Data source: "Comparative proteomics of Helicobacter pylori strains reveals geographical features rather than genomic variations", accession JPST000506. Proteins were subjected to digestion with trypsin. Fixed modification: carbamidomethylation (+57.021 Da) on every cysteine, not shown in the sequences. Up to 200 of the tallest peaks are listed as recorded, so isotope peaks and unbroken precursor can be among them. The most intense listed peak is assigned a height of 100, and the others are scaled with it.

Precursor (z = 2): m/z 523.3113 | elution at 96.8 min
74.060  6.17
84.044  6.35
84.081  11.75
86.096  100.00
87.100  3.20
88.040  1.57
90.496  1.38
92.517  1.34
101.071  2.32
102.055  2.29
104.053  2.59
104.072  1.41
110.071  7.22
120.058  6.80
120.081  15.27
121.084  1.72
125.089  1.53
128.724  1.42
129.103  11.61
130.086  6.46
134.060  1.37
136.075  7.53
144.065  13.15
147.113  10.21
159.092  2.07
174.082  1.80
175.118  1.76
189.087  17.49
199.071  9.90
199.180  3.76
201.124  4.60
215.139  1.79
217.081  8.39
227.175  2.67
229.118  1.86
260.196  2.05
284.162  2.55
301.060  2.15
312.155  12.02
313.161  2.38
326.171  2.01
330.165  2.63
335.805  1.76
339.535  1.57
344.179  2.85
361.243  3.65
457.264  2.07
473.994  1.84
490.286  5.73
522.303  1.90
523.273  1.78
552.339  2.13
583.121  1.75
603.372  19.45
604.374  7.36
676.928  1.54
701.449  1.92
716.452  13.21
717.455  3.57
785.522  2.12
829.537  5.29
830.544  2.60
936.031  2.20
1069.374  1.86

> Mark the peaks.
147.113: y1; 260.196: y2; 361.243: y3; 490.286: y4; 603.372: y5; 716.452: y6; 829.537: y7; 217.081: b2; 330.165: b3; 129.103: y1-18; 130.086: y1-17; 199.071: b2-18; 312.155: b3-18; 88.040: a1; 189.087: a2; 199.180: int. LI-28; 215.139: int. TL; 227.175: int. LI; 326.171: int. LET-18; 344.179: int. LET; 457.264: int. ILET; 74.060: T immonium; 84.044: E-18 immonium; 84.081: K-17 immonium; 86.096: L/I immonium; 102.055: E immonium; 87.100: L/I immonium isotope; 313.161: b3-18 isotope; 604.374: y5 isotope; 717.455: y6 isotope; 830.544: y7 isotope

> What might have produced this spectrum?
DTLILETLK (0.99)

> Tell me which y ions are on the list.
y1, y2, y3, y4, y5, y6 and y7.

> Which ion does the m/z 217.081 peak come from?
The peak at m/z 217.081 belongs to b2, i.e. the first 2 residues (DT), charge 1+.